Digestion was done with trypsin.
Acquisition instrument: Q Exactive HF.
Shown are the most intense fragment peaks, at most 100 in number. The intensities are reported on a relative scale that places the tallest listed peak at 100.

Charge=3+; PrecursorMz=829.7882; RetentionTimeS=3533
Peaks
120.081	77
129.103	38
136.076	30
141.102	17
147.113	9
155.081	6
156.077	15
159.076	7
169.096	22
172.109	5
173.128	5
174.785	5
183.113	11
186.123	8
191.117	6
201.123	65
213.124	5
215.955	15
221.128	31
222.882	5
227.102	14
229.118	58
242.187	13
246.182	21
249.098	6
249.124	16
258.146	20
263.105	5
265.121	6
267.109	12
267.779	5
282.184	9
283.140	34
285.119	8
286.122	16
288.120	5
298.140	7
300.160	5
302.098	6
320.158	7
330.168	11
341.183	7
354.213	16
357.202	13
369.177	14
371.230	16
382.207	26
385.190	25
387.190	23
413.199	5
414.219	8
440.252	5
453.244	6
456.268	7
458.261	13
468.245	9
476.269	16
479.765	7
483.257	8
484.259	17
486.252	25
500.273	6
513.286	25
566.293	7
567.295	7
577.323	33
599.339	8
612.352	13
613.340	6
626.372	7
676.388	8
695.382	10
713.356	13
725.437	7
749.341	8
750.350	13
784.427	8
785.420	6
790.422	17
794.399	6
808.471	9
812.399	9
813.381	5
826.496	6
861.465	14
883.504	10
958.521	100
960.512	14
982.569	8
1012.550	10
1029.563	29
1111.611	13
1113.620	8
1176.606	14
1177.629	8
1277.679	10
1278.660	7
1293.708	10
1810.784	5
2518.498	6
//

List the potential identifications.
VETGVIKPGMVVTFAPANVTTEVK
Estimated confidence: confident

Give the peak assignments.
| m/z | ion |
|---|---|
| 958.521 | y9 |
| 120.081 | F immonium |
| 201.123 | a2 |
| 229.118 | b2 |
| 129.103 | y1-H2O |
| 283.140 | int PAN |
| 577.323 | y5 |
| 221.128 | int TF-CO |
| 1029.563 | y10 |
| 382.207 | int PANV |
| 385.190 | int PGMV |
| 486.252 | b5 |
| 387.190 | b4 |
| 169.096 | int AP |
| 246.182 | y2 |
| 258.146 | int TGV |
| 484.259 | int PGMVV |
| 141.102 | int AP-CO |
| 790.422 | y7 |
| 249.124 | int TF |
| 371.230 | int TGVI |
| 476.269 | y4 |
| 286.122 | int PGM |
| 1176.606 | y11 |
| 861.465 | y8 |
| 369.177 | b4-H2O |
| 242.187 | int IK |
| 1111.611 | b11 |
| 458.261 | y4-H2O |
| 330.168 | b3 |
| 1012.550 | b10 |
| 1293.708 | b13-H2O |
| 1277.679 | y12 |
| 147.113 | y1 |
| 468.245 | b5-H2O |
| 483.257 | int PANVT |
| 414.219 | int KPGM |
| 599.339 | b6 |
| 676.388 | y6 |
| 159.076 | int TG |
| 479.765 | y9²⁺ |
| 320.158 | int TFA |
| 155.081 | int PG |
| 288.120 | int ETG |